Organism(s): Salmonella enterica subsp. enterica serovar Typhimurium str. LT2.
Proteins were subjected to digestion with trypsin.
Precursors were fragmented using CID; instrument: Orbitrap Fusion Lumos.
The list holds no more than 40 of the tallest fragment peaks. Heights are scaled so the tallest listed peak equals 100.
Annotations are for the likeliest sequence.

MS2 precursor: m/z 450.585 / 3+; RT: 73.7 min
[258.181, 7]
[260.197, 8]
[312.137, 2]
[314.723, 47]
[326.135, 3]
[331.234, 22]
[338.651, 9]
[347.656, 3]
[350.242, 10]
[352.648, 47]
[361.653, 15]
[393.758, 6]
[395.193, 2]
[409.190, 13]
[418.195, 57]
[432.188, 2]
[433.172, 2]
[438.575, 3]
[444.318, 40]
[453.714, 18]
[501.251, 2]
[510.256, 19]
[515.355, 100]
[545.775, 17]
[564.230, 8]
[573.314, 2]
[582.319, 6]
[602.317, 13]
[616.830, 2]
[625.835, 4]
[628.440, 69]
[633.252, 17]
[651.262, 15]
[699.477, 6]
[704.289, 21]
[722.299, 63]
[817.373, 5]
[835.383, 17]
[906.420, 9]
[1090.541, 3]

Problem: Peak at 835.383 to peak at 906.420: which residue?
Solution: The residue matching the gap of 71.037 is alanine (A), residue mass 71.037.

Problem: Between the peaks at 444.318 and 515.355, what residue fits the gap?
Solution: Between the peaks lies a gap of 71.037, matching alanine (A), for which the residue mass is 71.037.

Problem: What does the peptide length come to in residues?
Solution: The peptide is 13 residues long.

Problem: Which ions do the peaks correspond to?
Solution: 258.18 = y5++ | 260.20 = y2 | 314.72 = y6++ | 331.23 = y3 | 350.24 = y7++ | 393.76 = y8++ | 444.32 = y4 | 515.36 = y5 | 564.23 = b5 | 573.31 = y11-H2O++ | 582.32 = y11++ | 616.83 = y12-H2O++ | 625.84 = y12++ | 628.44 = y6 | 633.25 = b6-H2O | 651.26 = b6 | 699.48 = y7 | 704.29 = b7-H2O | 722.30 = b7 | 817.37 = b8-H2O | 835.38 = b8 | 906.42 = b9 | 1090.54 = b11

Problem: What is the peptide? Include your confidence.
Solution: VSDFDSALALALK
ID confidence: 0.90

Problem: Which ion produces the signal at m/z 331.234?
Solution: The peak at m/z 331.234 is y3: the last 3 residues (ALK), charge 1+.

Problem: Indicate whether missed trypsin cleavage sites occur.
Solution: No missed sites.

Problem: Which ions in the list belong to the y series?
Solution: y2, y3, y4, y5, y6, y7, y8, y11 and y12.

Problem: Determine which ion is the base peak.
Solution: m/z 515.355, ion y5, the last 5 residues (ALALK), charge 1+.